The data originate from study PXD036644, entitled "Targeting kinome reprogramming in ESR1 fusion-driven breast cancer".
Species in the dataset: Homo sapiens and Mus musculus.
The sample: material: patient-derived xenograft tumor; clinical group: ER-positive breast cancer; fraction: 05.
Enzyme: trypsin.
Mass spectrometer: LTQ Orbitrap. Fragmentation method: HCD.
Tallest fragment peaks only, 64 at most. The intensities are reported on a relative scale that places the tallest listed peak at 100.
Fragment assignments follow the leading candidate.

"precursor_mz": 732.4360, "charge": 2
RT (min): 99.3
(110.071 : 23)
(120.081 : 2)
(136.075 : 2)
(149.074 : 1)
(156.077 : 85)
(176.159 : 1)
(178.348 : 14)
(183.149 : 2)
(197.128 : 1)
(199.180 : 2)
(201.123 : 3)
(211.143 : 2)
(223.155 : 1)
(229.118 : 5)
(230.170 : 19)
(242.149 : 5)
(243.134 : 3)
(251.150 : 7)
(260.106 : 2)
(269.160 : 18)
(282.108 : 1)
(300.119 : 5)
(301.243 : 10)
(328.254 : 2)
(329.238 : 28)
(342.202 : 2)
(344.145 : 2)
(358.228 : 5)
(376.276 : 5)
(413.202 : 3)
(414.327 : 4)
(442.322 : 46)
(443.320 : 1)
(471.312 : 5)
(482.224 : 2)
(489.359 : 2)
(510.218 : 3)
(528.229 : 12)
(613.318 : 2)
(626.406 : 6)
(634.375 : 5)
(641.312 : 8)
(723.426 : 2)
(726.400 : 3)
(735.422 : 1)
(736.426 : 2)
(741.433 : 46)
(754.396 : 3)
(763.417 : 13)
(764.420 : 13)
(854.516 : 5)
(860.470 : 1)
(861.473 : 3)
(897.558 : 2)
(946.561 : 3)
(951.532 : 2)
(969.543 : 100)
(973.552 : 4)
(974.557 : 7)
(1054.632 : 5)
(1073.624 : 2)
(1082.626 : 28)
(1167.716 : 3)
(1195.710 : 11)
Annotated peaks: y1 +H = 156.077, y2 +L = 269.160, b1 +(tmt)-V = 329.238, b2 +L = 442.322, b4 +PS = 626.406, b5 +D = 741.433, b6 +L = 854.516, b7 +D = 969.543, b8 +L = 1082.626, b9 +L = 1195.710, y2-H2O = 251.150, b7-H2O = 951.532, a1 = 301.243, a2 = 414.327, a8 = 1054.632, a9 = 1167.716, LP-CO internal = 183.149, DL-CO internal = 201.123, LP internal = 211.143, DL internal = 229.118, PSD-H2O internal = 282.108, PSD internal = 300.119, LDL internal = 342.202, DLD internal = 344.145, LPSD internal = 413.202, PSDLD internal = 528.229, PSDLDL internal = 641.312, immonium H = 110.071, cleaved tag = 230.170
Peptide: (tmt)-VLPSDLDLLLH (0.99)
Calculated mass: 1462.8598 Da; Error: -1.6 ppm; Intensity explained: 80%; Backbone bonds with an ion: 9 of 10; Precursor neutral mass: 1462.857 Da; Specificity: one end was not made by the enzyme